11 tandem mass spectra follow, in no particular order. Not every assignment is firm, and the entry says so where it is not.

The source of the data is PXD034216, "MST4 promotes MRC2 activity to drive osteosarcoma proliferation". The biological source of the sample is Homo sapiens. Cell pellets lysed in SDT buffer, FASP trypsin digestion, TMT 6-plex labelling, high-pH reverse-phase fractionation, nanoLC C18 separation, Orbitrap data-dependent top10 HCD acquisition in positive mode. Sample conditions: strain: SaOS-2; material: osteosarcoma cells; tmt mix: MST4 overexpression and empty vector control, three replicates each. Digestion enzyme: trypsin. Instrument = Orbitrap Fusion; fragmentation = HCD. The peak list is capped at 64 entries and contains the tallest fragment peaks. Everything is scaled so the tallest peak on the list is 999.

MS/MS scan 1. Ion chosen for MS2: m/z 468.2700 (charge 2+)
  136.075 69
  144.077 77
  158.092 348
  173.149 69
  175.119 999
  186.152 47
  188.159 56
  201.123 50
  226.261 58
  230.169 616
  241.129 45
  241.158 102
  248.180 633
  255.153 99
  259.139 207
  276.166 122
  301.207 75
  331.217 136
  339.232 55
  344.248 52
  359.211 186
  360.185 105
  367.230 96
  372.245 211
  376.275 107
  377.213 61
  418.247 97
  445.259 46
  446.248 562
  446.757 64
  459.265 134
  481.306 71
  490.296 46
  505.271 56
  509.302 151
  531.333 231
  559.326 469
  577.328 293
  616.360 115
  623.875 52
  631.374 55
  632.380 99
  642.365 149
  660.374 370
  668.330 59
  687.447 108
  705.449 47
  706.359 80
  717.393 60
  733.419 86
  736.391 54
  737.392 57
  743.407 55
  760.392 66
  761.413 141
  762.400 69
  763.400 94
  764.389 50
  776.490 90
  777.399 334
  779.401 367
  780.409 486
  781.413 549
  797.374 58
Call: not identified

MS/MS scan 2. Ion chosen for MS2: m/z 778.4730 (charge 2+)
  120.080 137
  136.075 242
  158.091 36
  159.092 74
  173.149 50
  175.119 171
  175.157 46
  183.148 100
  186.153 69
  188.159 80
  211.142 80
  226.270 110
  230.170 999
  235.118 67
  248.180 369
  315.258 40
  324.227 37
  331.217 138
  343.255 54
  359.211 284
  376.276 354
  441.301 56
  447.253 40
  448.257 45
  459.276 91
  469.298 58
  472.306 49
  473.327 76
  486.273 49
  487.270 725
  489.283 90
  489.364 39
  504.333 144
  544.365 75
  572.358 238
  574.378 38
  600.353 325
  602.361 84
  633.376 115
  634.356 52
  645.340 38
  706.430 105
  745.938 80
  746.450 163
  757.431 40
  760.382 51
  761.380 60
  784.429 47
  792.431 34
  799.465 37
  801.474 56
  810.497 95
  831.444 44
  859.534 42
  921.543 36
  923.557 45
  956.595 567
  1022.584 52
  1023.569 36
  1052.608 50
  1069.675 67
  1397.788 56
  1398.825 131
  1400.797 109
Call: (+229.16)-EQIPLLEQK(+229.16) - 95%
Elemental formula: C65[13C]8H124N14[15N]2O20
Monoisotopic mass: 1554.9387 Da
Precursor error: -4.7 ppm
Explained intensity: 58%
Cleavages seen: 8 of 8
Assigned peaks:
  120.080 137 = unknown
  136.075 242 = unknown
  158.091 36 = unknown
  159.092 74 = unknown
  173.149 50 = unknown
  175.119 171 = unknown
  175.157 46 = unknown
  183.148 100 = int. IP-CO
  186.153 69 = unknown
  188.159 80 = unknown
  211.142 80 = int. IP
  226.270 110 = unknown
  230.170 999 = tag ion
  235.118 67 = unknown
  248.180 369 = unknown
  315.258 40 = unknown
  324.227 37 = int. IPL
  331.217 138 = a1
  343.255 54 = unknown
  359.211 284 = b1
  376.276 354 = y1
  441.301 56 = unknown
  447.253 40 = unknown
  448.257 45 = unknown
  459.276 91 = a2
  469.298 58 = unknown
  472.306 49 = unknown
  473.327 76 = unknown
  486.273 49 = unknown
  487.270 725 = b2
  489.283 90 = unknown
  489.364 39 = unknown
  504.333 144 = y2
  544.365 75 = unknown
  572.358 238 = a3
  574.378 38 = unknown
  600.353 325 = b3
  602.361 84 = unknown
  633.376 115 = y3
  634.356 52 = unknown
  645.340 38 = unknown
  706.430 105 = unknown
  745.938 80 = unknown
  746.450 163 = y4
  757.431 40 = unknown
  760.382 51 = unknown
  761.380 60 = unknown
  784.429 47 = unknown
  792.431 34 = unknown
  799.465 37 = unknown
  801.474 56 = unknown
  810.497 95 = b5
  831.444 44 = unknown
  859.534 42 = y5
  921.543 36 = unknown
  923.557 45 = unknown
  956.595 567 = y6
  1022.584 52 = unknown
  1023.569 36 = unknown
  1052.608 50 = b7
  1069.675 67 = y7
  1397.788 56 = unknown
  1398.825 131 = unknown
  1400.797 109 = unknown

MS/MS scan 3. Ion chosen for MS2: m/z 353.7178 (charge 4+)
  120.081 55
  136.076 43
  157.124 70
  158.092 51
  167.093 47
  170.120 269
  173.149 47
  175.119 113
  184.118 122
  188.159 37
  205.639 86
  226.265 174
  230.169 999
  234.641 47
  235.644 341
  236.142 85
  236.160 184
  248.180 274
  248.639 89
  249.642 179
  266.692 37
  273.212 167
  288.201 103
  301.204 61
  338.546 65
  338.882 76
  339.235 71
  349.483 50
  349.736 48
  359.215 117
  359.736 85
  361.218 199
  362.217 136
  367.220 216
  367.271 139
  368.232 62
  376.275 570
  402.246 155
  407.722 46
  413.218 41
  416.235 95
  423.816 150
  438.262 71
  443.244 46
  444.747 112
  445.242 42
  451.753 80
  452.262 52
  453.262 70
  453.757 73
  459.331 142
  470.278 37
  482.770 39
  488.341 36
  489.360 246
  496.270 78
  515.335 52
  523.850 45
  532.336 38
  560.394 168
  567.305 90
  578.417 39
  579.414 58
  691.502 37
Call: no peptide assigned

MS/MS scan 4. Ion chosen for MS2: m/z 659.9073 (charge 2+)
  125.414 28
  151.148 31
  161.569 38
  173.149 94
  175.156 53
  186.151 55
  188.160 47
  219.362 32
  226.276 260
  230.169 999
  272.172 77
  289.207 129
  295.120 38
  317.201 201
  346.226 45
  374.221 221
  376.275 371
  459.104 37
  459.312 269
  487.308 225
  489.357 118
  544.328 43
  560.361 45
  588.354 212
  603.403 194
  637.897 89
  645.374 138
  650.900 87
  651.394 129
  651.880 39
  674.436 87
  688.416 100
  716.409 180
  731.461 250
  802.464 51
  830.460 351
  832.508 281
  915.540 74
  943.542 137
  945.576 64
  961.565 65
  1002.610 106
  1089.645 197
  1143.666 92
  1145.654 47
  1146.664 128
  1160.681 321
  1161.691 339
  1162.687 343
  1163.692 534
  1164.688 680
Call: (+229.16)-SGLQSQLK(+229.16) - 50%; else anything else - 50%
Assigned peaks:
  125.414 28 = unknown
  151.148 31 = unknown
  161.569 38 = unknown
  173.149 94 = unknown
  175.156 53 = unknown
  186.151 55 = unknown
  188.160 47 = unknown
  219.362 32 = unknown
  226.276 260 = unknown
  230.169 999 = tag ion
  272.172 77 = unknown
  289.207 129 = a1
  295.120 38 = unknown
  317.201 201 = b1
  346.226 45 = a2
  374.221 221 = b2
  376.275 371 = y1
  459.104 37 = unknown
  459.312 269 = a3
  487.308 225 = b3
  489.357 118 = y2
  544.328 43 = unknown
  560.361 45 = unknown
  588.354 212 = unknown
  603.403 194 = unknown
  637.897 89 = unknown
  645.374 138 = unknown
  650.900 87 = prec-H2O^2
  651.394 129 = prec-NH3^2
  651.880 39 = unknown
  674.436 87 = unknown
  688.416 100 = unknown
  716.409 180 = unknown
  731.461 250 = unknown
  802.464 51 = a6
  830.460 351 = b6
  832.508 281 = y5
  915.540 74 = a7
  943.542 137 = b7
  945.576 64 = y6
  961.565 65 = unknown
  1002.610 106 = y7
  1089.645 197 = unknown
  1143.666 92 = unknown
  1145.654 47 = unknown
  1146.664 128 = unknown
  1160.681 321 = unknown
  1161.691 339 = unknown
  1162.687 343 = unknown
  1163.692 534 = unknown
  1164.688 680 = unknown

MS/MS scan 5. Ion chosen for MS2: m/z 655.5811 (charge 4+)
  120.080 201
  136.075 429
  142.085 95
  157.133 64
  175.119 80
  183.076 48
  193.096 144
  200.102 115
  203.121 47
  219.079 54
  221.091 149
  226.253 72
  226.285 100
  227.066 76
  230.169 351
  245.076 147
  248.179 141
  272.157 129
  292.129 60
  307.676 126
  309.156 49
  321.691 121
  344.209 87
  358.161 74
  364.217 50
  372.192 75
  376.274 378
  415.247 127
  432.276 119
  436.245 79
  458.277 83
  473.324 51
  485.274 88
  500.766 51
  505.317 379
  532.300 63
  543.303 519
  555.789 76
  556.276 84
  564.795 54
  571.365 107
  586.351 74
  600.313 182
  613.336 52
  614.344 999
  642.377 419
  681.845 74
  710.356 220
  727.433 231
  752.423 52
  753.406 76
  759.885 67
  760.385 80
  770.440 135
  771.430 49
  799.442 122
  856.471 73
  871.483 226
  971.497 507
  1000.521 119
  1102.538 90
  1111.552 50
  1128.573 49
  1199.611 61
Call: not identified

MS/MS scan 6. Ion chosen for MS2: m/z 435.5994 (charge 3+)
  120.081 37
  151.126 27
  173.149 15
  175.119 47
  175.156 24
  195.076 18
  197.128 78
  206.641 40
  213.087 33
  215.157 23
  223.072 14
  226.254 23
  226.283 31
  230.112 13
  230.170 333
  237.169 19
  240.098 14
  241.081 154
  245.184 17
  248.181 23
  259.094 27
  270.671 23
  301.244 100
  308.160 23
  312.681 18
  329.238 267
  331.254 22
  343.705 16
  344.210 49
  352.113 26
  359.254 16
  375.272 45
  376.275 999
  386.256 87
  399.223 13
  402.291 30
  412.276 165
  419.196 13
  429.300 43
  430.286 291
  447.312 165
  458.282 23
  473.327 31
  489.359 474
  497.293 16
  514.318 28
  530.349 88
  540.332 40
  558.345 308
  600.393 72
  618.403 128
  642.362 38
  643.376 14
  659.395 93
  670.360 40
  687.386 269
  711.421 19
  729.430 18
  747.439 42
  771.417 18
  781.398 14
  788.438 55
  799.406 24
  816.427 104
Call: (+229.16)-VTQEEIK(+229.16) - 90%
Elemental formula: C52[13C]8H103N11[15N]2O18
Monoisotopic mass: 1303.7753 Da
Precursor error: +0.8 ppm
Explained intensity: 77%
Cleavages seen: 6 of 6
Assigned peaks:
  120.081 37 = unknown
  151.126 27 = unknown
  173.149 15 = unknown
  175.119 47 = unknown
  175.156 24 = unknown
  195.076 18 = unknown
  197.128 78 = unknown
  206.641 40 = unknown
  213.087 33 = unknown
  215.157 23 = unknown
  223.072 14 = unknown
  226.254 23 = unknown
  226.283 31 = unknown
  230.112 13 = int. TQ
  230.170 333 = tag ion
  237.169 19 = unknown
  240.098 14 = unknown
  241.081 154 = int. EE-H2O
  245.184 17 = y2^2
  248.181 23 = unknown
  259.094 27 = int. EE
  270.671 23 = unknown
  301.244 100 = a1
  308.160 23 = unknown
  312.681 18 = unknown
  329.238 267 = b1
  331.254 22 = unknown
  343.705 16 = unknown
  344.210 49 = unknown
  352.113 26 = unknown
  359.254 16 = unknown
  375.272 45 = unknown
  376.275 999 = y1
  386.256 87 = unknown
  399.223 13 = unknown
  402.291 30 = a2
  412.276 165 = b2-H2O
  419.196 13 = unknown
  429.300 43 = unknown
  430.286 291 = b2
  447.312 165 = unknown
  458.282 23 = unknown
  473.327 31 = unknown
  489.359 474 = y2
  497.293 16 = unknown
  514.318 28 = unknown
  530.349 88 = a3
  540.332 40 = b3-H2O
  558.345 308 = b3
  600.393 72 = y3-H2O
  618.403 128 = y3
  642.362 38 = unknown
  643.376 14 = unknown
  659.395 93 = a4
  670.360 40 = b4-NH3
  687.386 269 = b4
  711.421 19 = unknown
  729.430 18 = y4-H2O
  747.439 42 = y4
  771.417 18 = unknown
  781.398 14 = unknown
  788.438 55 = a5
  799.406 24 = b5-NH3
  816.427 104 = b5

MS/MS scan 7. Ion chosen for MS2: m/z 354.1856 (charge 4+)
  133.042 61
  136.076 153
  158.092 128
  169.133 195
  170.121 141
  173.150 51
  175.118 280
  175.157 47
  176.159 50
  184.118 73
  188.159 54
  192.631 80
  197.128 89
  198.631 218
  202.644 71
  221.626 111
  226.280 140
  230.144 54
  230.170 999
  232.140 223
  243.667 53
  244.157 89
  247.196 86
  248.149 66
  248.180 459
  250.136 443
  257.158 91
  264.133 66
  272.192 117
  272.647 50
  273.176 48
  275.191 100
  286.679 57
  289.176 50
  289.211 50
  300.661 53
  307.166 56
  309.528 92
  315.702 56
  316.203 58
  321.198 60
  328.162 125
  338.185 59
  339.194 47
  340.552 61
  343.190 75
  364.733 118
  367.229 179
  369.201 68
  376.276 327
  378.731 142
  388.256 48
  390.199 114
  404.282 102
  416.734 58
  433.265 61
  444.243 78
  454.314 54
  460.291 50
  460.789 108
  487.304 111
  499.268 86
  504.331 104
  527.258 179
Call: unassigned

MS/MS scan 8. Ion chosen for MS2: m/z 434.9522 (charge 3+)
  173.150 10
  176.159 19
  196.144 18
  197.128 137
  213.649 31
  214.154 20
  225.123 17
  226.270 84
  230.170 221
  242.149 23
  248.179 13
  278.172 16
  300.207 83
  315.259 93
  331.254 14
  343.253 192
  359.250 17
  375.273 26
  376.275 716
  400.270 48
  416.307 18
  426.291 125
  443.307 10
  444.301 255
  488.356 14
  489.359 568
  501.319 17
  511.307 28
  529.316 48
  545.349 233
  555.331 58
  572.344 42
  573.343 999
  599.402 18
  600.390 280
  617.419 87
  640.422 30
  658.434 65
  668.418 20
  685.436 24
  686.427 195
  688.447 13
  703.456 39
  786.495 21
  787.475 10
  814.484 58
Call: (+229.16)-ITELQLK(+229.16) - 90%
Elemental formula: C54[13C]8H109N11[15N]2O16
Monoisotopic mass: 1301.8324 Da
Precursor error: +1.8 ppm
Explained intensity: 84%
Cleavages seen: 6 of 6
Assigned peaks:
  173.150 10 = unknown
  176.159 19 = unknown
  196.144 18 = unknown
  197.128 137 = unknown
  213.649 31 = unknown
  214.154 20 = int. LQ-CO
  225.123 17 = unknown
  226.270 84 = unknown
  230.170 221 = tag ion
  242.149 23 = int. LQ
  248.179 13 = unknown
  278.172 16 = unknown
  300.207 83 = unknown
  315.259 93 = a1
  331.254 14 = unknown
  343.253 192 = b1
  359.250 17 = y1-NH3
  375.273 26 = unknown
  376.275 716 = y1
  400.270 48 = unknown
  416.307 18 = a2
  426.291 125 = b2-H2O
  443.307 10 = unknown
  444.301 255 = b2
  488.356 14 = unknown
  489.359 568 = y2
  501.319 17 = unknown
  511.307 28 = unknown
  529.316 48 = unknown
  545.349 233 = a3
  555.331 58 = b3-H2O
  572.344 42 = unknown
  573.343 999 = b3
  599.402 18 = y3-H2O
  600.390 280 = y3-NH3
  617.419 87 = y3
  640.422 30 = unknown
  658.434 65 = a4
  668.418 20 = b4-H2O
  685.436 24 = unknown
  686.427 195 = b4
  688.447 13 = unknown
  703.456 39 = unknown
  786.495 21 = a5
  787.475 10 = unknown
  814.484 58 = b5

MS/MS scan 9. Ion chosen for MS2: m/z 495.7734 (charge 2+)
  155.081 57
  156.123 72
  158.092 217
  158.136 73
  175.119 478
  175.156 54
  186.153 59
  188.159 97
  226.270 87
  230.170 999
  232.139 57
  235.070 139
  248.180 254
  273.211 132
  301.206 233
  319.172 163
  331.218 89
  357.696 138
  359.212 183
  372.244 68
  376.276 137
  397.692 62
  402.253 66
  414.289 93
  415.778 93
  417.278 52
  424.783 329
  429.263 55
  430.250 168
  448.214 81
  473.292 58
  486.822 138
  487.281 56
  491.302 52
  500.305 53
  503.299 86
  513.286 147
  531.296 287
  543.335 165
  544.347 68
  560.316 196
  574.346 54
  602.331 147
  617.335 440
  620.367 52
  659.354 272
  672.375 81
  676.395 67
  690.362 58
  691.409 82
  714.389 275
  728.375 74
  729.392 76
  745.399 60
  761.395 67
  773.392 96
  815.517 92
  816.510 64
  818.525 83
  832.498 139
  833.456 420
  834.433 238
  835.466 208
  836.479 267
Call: (+229.16)-ALEEGSR - 80%; else anything else - 20%
Assigned peaks:
  155.081 57 = unknown
  156.123 72 = unknown
  158.092 217 = y1-NH3
  158.136 73 = unknown
  175.119 478 = y1
  175.156 54 = unknown
  186.153 59 = unknown
  188.159 97 = unknown
  226.270 87 = unknown
  230.170 999 = tag ion
  232.139 57 = unknown
  235.070 139 = unknown
  248.180 254 = unknown
  273.211 132 = a1
  301.206 233 = b1
  319.172 163 = y3
  331.218 89 = unknown
  357.696 138 = unknown
  359.212 183 = unknown
  372.244 68 = unknown
  376.276 137 = unknown
  397.692 62 = unknown
  402.253 66 = unknown
  414.289 93 = b2
  415.778 93 = unknown
  417.278 52 = unknown
  424.783 329 = unknown
  429.263 55 = unknown
  430.250 168 = unknown
  448.214 81 = y4
  473.292 58 = unknown
  486.822 138 = unknown
  487.281 56 = unknown
  491.302 52 = unknown
  500.305 53 = unknown
  503.299 86 = unknown
  513.286 147 = unknown
  531.296 287 = unknown
  543.335 165 = b3
  544.347 68 = unknown
  560.316 196 = unknown
  574.346 54 = unknown
  602.331 147 = unknown
  617.335 440 = unknown
  620.367 52 = unknown
  659.354 272 = unknown
  672.375 81 = b4
  676.395 67 = unknown
  690.362 58 = unknown
  691.409 82 = unknown
  714.389 275 = unknown
  728.375 74 = unknown
  729.392 76 = b5
  745.399 60 = unknown
  761.395 67 = unknown
  773.392 96 = unknown
  815.517 92 = unknown
  816.510 64 = unknown
  818.525 83 = unknown
  832.498 139 = unknown
  833.456 420 = unknown
  834.433 238 = unknown
  835.466 208 = unknown
  836.479 267 = unknown

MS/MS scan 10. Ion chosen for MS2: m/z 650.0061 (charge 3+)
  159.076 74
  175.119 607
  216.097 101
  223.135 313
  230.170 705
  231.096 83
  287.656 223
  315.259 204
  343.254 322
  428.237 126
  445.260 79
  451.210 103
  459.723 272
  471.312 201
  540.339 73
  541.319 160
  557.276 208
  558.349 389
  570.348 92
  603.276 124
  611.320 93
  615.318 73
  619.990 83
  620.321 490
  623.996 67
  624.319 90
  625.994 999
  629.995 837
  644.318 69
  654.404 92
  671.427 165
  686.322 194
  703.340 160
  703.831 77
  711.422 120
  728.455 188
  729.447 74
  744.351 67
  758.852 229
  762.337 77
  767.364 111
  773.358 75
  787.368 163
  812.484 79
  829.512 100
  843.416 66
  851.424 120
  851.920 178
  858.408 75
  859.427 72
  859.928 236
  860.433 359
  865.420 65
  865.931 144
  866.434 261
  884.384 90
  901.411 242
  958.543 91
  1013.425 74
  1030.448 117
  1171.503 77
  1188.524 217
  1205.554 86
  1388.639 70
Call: no peptide assigned

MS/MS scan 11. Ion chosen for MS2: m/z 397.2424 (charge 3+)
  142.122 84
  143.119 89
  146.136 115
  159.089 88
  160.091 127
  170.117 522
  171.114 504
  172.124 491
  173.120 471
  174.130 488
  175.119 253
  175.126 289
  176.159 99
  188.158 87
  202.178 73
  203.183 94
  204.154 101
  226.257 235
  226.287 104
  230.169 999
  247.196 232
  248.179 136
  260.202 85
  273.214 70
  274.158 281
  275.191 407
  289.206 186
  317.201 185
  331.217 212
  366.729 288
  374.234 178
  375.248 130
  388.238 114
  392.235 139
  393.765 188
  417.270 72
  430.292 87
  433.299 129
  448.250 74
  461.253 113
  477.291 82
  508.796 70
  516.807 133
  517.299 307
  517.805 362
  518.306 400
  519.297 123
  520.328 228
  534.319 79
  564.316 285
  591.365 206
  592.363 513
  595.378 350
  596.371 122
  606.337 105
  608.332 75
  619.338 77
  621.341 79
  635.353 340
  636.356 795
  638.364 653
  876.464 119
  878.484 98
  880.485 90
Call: no confident match